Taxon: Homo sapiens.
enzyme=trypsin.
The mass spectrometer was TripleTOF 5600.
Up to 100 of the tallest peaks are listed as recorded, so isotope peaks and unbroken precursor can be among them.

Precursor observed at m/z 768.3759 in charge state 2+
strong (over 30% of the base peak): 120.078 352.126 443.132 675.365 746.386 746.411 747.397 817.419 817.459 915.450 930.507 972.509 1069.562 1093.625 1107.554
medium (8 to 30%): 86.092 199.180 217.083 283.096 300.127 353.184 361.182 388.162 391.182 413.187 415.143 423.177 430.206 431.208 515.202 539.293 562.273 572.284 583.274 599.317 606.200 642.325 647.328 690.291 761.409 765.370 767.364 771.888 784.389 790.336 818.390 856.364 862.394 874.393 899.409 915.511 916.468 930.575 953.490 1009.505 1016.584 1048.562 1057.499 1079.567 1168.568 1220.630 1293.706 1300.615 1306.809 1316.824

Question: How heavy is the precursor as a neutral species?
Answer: The calculation (m/z − 1.00728) × 2 returns 1534.737 Da.

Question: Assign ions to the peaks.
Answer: y8+ at 930.507 | y5+ at 675.365 | b4+ at 443.132 | y6+ at 746.386 | y7+ at 817.419 | b5+ at 606.200 | y4+ at 562.273

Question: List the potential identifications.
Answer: (pyro)-QGNC(cam)YLAALNC(cam)LR (prob. 0.90)